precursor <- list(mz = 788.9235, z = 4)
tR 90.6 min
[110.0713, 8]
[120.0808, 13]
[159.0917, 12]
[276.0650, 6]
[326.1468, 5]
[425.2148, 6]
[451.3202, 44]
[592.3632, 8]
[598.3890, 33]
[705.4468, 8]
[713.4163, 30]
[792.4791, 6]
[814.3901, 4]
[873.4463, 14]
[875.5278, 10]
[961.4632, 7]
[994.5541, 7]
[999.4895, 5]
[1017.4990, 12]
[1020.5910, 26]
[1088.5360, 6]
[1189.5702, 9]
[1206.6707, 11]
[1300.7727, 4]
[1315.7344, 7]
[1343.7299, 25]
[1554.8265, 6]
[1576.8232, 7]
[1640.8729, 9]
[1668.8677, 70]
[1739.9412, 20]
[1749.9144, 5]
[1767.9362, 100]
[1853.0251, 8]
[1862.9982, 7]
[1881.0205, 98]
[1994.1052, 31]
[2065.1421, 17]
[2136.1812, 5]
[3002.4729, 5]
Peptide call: (tmtpro)-STVLSLDWHPNNVLLAAGSC(cam)DFK(tmtpro), probability 99%
PTMs: a TMTpro tag on the N-terminus, carbamidomethylation on C20 and a TMTpro tag on K23; Matched intensity: 92%; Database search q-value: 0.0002; Measured neutral mass: 3151.665 Da; Order taken from the database: S1-V3, L6-D7, P10-N11, G18-S19
Ion assignments: 110.0713 -> imm H | 120.0808 -> imm F | 159.0917 -> imm W | 276.0650 -> C(cam)D internal | 326.1468 -> PNN internal | 425.2148 -> PNNV internal | 451.3202 -> y1 | 592.3632 -> b3 | 598.3890 -> y2 | 705.4468 -> b4 | 713.4163 -> y3 | 792.4791 -> b5 | 873.4463 -> y4 | 999.4895 -> y6-H2O | 1017.4990 -> y6 | 1020.5910 -> b7 | 1088.5360 -> y7 | 1206.6707 -> b8 | 1315.7344 -> a9 | 1343.7299 -> b9 | 1554.8265 -> b11 | 1640.8729 -> a12 | 1668.8677 -> b12 | 1739.9412 -> a13 | 1749.9144 -> b13-H2O | 1767.9362 -> b13 | 1853.0251 -> a14 | 1862.9982 -> b14-H2O | 1881.0205 -> b14 | 1994.1052 -> b15 | 2065.1421 -> b16 | 2136.1812 -> b17

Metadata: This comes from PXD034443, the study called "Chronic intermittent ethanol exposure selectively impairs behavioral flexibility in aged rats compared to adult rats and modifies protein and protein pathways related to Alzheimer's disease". Species of origin: Rattus norvegicus. Sample conditions: material: hippocampus; time: young adult (8 weeks old at start); tmt mix: ethanol gavage and water gavage rats; fraction: 14. Proteolysis: trypsin. Note that the instrument was Q Exactive HF.